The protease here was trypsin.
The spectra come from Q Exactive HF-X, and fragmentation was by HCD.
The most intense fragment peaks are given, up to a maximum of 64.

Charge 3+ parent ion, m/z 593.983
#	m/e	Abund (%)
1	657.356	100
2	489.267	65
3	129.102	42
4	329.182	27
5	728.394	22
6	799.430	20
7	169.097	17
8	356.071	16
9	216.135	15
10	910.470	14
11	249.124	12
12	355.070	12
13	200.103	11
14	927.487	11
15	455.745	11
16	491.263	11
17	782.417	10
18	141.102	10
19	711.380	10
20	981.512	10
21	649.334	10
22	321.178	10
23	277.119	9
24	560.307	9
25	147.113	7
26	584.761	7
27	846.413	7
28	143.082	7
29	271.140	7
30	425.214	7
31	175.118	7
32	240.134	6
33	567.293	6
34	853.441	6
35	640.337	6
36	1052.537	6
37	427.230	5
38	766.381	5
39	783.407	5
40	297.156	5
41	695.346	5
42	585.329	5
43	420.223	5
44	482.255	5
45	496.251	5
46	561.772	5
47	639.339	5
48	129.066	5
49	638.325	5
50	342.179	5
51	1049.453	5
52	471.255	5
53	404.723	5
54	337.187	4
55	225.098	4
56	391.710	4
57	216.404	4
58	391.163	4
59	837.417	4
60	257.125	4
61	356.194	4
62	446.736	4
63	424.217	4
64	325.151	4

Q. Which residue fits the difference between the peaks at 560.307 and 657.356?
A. The gap amounts to 97.049; the matching residue is proline (P) at residue mass 97.053.

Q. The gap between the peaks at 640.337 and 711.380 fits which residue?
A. Peak-to-peak difference 71.043; matches alanine (A), residue mass 71.037.

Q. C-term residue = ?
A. It is lysine (K).

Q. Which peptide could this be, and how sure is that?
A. SKPAAGQAAAGAAAPAPASSK
P(correct): 0.99

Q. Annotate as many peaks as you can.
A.
internal-AG: 129.066
y1-H2O: 129.102
internal-PA-CO: 141.102
internal-AA: 143.082
y1: 147.113
internal-PA: 169.097
internal-QA: 200.103
b2: 216.135
internal-PAA: 240.134
internal-AGQ: 257.125
internal-QAA: 271.140
internal-PAAG: 297.156
y3: 321.178
y7(2+): 329.182
internal-APAP: 337.187
internal-QAAA: 342.179
b8(2+): 356.194
b9(2+): 391.710
internal-PAPAS: 424.217
internal-PAAGQ: 425.214
b10(2+): 427.230
b11-H2O(2+): 446.736
b11(2+): 455.745
y5-H2O: 471.255
b12-H2O(2+): 482.255
y5: 489.267
b12(2+): 491.263
internal-PAAGQA: 496.251
y6: 560.307
y7-H2O: 639.339
b7: 640.337
y7: 657.356
b8: 711.380
y8: 728.394
b9: 782.417
y9: 799.430
b10: 853.441
b11: 910.470
y11: 927.487
b12: 981.512
b13: 1052.537